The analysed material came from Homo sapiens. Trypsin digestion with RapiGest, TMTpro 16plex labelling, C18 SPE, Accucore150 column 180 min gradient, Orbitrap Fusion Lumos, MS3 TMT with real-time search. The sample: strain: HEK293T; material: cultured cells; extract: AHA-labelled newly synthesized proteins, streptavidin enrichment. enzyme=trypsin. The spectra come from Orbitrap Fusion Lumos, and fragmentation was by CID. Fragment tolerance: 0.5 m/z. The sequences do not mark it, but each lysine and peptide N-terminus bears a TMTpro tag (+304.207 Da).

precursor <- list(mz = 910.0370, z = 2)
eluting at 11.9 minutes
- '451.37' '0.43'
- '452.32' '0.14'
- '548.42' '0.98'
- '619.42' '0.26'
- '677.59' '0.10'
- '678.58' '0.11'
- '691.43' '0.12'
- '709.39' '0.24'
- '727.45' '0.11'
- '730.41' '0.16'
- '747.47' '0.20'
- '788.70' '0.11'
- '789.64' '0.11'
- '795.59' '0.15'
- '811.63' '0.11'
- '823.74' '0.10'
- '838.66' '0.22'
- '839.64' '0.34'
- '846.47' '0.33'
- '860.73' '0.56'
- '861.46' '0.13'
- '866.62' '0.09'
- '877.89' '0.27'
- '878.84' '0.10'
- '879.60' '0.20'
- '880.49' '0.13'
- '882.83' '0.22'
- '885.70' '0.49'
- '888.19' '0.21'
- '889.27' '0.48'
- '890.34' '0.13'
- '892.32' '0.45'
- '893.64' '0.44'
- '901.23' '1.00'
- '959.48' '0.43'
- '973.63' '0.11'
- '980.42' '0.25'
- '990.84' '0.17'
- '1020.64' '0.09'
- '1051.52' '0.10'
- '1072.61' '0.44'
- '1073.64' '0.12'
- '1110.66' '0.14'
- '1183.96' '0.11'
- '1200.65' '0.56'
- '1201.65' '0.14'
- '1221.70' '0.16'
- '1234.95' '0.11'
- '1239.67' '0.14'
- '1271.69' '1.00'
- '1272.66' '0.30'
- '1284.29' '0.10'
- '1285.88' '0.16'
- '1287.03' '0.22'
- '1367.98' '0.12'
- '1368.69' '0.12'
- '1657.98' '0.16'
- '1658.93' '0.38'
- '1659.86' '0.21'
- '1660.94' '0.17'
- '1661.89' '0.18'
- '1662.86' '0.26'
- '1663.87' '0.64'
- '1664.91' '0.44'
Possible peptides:
1) FQEHIIQAPK 99%
Molecular formula: C72[13C]14H137N17[15N]4O21
Precursor mass error: -3.0 ppm
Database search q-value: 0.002
Observed mass: 1818.059 Da
Residues whose order the peaks leave open: none
Marked peaks: y1 = 451.37, y2 = 548.42, y3 = 619.42, y4 = 747.47, y5 = 860.73, y6 = 973.63, y7 = 1110.66, y8 = 1239.67, b1 = 452.32, b3 = 709.39, b4 = 846.47, b5 = 959.48, b6 = 1072.61, b7 = 1200.65, b8 = 1271.69, b9 = 1368.69, y4-NH3 = 730.41, y8-H2O = 1221.70, b3-H2O = 691.43, prec-H2O++ = 901.23, b6 13C = 1073.64, b7 13C = 1201.65, b8 13C = 1272.66